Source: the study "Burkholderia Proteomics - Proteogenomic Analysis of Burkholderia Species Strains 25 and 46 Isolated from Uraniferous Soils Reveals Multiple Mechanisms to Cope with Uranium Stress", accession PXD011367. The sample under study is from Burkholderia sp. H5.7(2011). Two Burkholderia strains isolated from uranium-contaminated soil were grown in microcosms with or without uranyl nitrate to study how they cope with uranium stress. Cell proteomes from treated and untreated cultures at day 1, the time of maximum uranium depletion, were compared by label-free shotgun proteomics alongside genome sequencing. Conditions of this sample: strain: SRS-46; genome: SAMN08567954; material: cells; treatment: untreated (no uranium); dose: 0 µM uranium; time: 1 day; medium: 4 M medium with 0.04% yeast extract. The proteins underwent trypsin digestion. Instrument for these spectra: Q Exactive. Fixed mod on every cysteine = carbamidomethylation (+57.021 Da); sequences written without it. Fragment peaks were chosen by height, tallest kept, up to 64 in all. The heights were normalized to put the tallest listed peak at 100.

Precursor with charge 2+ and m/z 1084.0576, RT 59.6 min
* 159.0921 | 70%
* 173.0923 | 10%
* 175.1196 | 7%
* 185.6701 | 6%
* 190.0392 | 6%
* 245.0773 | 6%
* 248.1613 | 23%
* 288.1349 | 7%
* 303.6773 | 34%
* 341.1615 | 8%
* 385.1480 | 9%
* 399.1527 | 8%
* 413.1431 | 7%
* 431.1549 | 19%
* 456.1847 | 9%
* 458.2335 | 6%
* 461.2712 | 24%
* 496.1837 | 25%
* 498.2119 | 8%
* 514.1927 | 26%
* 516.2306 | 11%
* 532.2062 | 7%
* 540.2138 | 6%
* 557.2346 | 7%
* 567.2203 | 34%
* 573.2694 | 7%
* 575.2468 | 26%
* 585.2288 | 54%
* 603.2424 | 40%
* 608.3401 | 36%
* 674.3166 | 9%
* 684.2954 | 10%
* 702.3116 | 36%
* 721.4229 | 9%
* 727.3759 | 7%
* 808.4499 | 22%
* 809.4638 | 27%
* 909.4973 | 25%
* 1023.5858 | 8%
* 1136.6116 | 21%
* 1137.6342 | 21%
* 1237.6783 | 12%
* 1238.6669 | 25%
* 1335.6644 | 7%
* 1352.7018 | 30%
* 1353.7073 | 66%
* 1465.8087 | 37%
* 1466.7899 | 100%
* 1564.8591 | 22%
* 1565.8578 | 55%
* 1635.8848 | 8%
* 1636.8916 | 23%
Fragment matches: 159.0921 is imm(W), 585.2288 is b5-H2O, 603.2424 is b5, 1465.8087 is y13, 608.3401 is y5, 702.3116 is b6, 1352.7018 is y12, 575.2468 is a5, 514.1927 is b4-H2O, 909.4973 is y8, 461.2712 is y4, 248.1613 is y2, 808.4499 is y7, 1564.8591 is y14, 1136.6116 is y10, 431.1549 is b3, 1237.6783 is y11, 684.2954 is b6-H2O, 173.0923 is internal-TA, 721.4229 is y6, 674.3166 is a6, 1635.8848 is y15, 288.1349 is internal-WT, 413.1431 is b3-H2O, 1335.6644 is y12-NH3, 532.2062 is b4, 245.0773 is b2
Match: EDWTAVIDTNLTSLFNVTK
How sure: very high
PTMs: none | Monoisotopic mass: 2166.0845 Da | Precursor error: +7.5 ppm | Matched intensity: 54% | Bond coverage: 14 of 18 | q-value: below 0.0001 | Measured neutral mass: 2166.101 Da